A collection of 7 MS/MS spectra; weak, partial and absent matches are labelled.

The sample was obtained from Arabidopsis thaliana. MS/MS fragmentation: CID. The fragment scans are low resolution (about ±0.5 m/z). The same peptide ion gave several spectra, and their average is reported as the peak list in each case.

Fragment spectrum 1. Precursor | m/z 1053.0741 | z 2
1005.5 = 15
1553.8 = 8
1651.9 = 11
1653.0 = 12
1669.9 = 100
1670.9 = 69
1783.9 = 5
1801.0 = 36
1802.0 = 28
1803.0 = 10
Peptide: [iTRAQ8plex]-MPTLEEYGTNLTK[iTRAQ8plex]
Reliability: 0.90
Lower-ranked matches: none close
Modifications: an iTRAQ 8-plex tag on the N-terminus and an iTRAQ 8-plex tag on K13
Identified fragments: 1669.9 (y12); 1670.9 (y12 M+1); 1005.5 (b6); 1653.0 (y12-H2O M+1); 1651.9 (y12-H2O); 1553.8 (b11)

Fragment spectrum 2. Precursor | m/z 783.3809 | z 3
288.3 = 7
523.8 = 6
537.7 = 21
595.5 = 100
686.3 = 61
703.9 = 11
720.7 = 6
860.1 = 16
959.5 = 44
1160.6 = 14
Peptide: [iTRAQ8plex]-VAHYGELDAEC[Carbamidomethyl]INAYYR
Reliability: 0.90
Lower-ranked matches: none close
Modifications: an iTRAQ 8-plex tag on the N-terminus and carbamidomethylation on C11
Identified fragments: 595.5 (b8++); 686.3 (y5); 959.5 (y7); 537.7 (b7++); 860.1 (y14-H2O++)

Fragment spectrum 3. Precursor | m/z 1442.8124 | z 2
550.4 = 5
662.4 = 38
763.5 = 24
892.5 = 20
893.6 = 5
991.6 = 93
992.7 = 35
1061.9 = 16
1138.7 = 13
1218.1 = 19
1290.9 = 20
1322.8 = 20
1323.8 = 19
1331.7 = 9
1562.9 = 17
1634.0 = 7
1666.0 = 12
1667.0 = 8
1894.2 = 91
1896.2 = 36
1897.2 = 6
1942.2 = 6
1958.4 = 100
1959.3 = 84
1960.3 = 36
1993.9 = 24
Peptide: [iTRAQ8plex]-IMIHQPLGGASGQAIDVEIQAK[iTRAQ8plex]
Reliability: 0.90
Lower-ranked matches: none close
Modifications: an iTRAQ 8-plex tag on the N-terminus and an iTRAQ 8-plex tag on K22
Protein: ATP-dependent Clp protease proteolytic subunit 4, chloroplastic (CLPP4, Q94B60)
Protein's organism: Arabidopsis thaliana
Identified fragments: 1958.4 (y17); 991.6 (y6); 1894.2 (b16); 1959.3 (y17 M+1); 662.4 (b3); 992.7 (y6 M+1); 763.5 (y4); 892.5 (y5); 1322.8 (b10); 1290.9 (y9); 1218.1 (b21++); 1323.8 (b10 M+1); 1562.9 (y12); 1061.9 (b18++); 1666.0 (b14); 1667.0 (b14 M+1); 1634.0 (y13); 893.6 (y5 M+1)

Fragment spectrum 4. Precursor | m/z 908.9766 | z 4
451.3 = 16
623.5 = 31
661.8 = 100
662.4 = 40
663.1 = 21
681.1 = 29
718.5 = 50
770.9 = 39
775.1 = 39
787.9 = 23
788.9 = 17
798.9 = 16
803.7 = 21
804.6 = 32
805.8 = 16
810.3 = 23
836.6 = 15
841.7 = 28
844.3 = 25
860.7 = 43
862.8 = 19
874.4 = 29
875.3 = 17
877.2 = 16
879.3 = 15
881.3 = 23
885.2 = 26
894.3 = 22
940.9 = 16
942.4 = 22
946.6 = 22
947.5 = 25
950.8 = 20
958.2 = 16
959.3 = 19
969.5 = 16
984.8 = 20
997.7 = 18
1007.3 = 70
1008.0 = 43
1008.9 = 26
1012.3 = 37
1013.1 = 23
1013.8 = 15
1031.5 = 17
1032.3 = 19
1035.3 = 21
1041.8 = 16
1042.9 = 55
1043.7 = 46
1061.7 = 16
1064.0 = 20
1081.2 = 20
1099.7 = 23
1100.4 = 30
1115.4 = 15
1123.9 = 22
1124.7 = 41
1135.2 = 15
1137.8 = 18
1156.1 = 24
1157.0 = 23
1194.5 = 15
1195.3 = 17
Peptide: [iTRAQ8plex]-ATSNIC[Carbamidomethyl]TAQALLANM[Oxidation]AAMYAVYHGPAGLK[iTRAQ8plex]
Reliability: 0.85
Lower-ranked matches: none close
Modifications: an iTRAQ 8-plex tag on the N-terminus, carbamidomethylation on C6, oxidation on M15 and an iTRAQ 8-plex tag on K29
Protein: Glycine dehydrogenase (decarboxylating) 1, mitochondrial (GLDP1, Q94B78)
Protein's organism: Arabidopsis thaliana
Identified fragments: 1007.3 (y16++); 1042.9 (y17++); 1012.3 (b17++); 623.5 (y9++); 841.7 (y13++); 1156.1 (y19++); 1099.7 (y18++); 950.8 (y15++); 877.2 (y14++); 940.9 (b15++); 451.3 (y1); 1194.5 (b20++)

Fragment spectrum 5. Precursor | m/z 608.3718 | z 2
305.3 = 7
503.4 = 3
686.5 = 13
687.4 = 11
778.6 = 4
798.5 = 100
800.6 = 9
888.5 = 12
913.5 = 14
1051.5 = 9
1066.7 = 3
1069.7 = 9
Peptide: [iTRAQ8plex]-ILDQIPGR
Reliability: 0.60
Lower-ranked matches: none close
Identified fragments: 798.5 (y7); 503.4 (a2)

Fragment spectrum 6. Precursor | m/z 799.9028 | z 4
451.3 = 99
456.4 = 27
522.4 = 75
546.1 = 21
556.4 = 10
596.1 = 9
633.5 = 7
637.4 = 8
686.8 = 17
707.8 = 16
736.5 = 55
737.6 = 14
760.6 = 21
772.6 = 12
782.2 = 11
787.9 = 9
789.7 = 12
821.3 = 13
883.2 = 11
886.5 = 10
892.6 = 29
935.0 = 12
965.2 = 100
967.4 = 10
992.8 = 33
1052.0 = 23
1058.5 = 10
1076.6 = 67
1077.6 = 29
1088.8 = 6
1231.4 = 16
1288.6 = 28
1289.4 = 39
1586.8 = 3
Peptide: [iTRAQ8plex]-N[Deamidated]NAGYPHN[Deamidated]VVFDEDEIPSGVDVAK[iTRAQ8plex]
Reliability: 0.30
Lower-ranked matches: [iTRAQ8plex]-N[Deamidated]N[Deamidated]AGYPHNVVFDEDEIPSGVDVAK[iTRAQ8plex] (prob. 0.30); [iTRAQ8plex]-NN[Deamidated]AGYPHN[Deamidated]VVFDEDEIPSGVDVAK[iTRAQ8plex] (prob. 0.30)
Too few site-determining ions to place the modification firmly.
Protein: Plastocyanin major isoform, chloroplastic (DRT112, P42699)
Protein's organism: Arabidopsis thaliana
Identified fragments for the leading candidate: 451.3 (y1); 522.4 (y2); 1076.6 (y8); 736.5 (y4); 1077.6 (y8 M+1); 892.6 (y6); 1288.6 (b21++); 1052.0 (b16-H2O++); 760.6 (b11++); 686.8 (b10++); 1231.4 (b20++); 737.6 (y4 M+1); 782.2 (y12++); 637.4 (b9++)

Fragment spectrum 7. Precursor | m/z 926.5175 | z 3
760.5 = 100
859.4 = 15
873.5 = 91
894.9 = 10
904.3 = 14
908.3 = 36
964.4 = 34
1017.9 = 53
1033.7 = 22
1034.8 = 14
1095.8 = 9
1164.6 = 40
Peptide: [iTRAQ8plex]-NALFQGGLQPHNYC[Carbamidomethyl]LPVLK[iTRAQ8plex]
Reliability: 0.60
Lower-ranked matches: none close
Identified fragments: 760.5 (y4); 873.5 (y5); 1164.6 (b18++); 1033.7 (y6); 1034.8 (y6 M+1)